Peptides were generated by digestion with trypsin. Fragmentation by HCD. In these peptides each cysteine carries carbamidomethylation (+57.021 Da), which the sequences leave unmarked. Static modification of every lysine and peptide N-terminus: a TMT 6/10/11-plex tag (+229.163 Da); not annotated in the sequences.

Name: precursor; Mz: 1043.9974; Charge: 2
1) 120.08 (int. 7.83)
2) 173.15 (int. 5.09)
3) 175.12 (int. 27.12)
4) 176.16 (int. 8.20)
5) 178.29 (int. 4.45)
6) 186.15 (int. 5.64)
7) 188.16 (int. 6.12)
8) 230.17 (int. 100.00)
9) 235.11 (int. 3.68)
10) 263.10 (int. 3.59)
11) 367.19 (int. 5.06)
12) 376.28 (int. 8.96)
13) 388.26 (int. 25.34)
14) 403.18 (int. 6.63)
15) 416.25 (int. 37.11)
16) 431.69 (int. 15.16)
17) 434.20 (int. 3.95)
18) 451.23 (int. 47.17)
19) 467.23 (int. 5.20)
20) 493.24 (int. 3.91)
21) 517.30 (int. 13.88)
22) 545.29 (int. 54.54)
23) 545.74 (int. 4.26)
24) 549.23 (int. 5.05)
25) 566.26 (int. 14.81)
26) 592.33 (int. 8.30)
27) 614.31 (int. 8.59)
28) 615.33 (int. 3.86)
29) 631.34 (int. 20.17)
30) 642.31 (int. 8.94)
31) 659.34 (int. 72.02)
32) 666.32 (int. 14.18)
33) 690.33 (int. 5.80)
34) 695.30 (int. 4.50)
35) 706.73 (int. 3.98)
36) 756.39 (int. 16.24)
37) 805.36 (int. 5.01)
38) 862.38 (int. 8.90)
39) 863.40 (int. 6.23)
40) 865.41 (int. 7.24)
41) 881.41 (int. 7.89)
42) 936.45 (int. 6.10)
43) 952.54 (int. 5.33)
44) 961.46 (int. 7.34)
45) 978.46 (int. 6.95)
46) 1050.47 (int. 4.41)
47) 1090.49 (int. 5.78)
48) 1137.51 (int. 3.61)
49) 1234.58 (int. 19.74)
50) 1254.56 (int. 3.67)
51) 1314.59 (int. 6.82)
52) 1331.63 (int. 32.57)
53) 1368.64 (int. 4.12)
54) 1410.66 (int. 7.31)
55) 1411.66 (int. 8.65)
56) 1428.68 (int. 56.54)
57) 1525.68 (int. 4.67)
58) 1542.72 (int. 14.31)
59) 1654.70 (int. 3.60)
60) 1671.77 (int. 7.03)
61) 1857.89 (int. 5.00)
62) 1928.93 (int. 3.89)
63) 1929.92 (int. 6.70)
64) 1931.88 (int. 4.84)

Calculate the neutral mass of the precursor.
2085.980 Da, obtained as 2 × (m/z − 1.00728).

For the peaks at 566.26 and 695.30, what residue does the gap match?
They sit 129.04 apart, and that matches glutamate (E) (residue mass 129.04).

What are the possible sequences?
WENPPPSNAGLEDFER
Match probability: 0.90

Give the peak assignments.
  120.08 immonium F
  175.12 y1
  230.17 cleaved tag
  235.11 int. DF-CO
  263.10 int. DF
  388.26 a1
  416.25 b1
  434.20 y3-NH3
  451.23 y3
  467.23 int. PPSNA
  493.24 int. PPPSN
  517.30 a2
  545.29 b2
  549.23 y4-NH3
  566.26 y4
  631.34 a3
  642.31 b3-NH3
  659.34 b3
  666.32 y12^2
  695.30 y5
  756.39 b4
  865.41 y7
  936.45 y8
  1234.58 y11
  1314.59 y12-NH3
  1331.63 y12
  1410.66 y13-H2O
  1411.66 y13-NH3
  1428.68 y13
  1525.68 y14-NH3
  1542.72 y14
  1671.77 y15

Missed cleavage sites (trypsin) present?
No missed cleavages.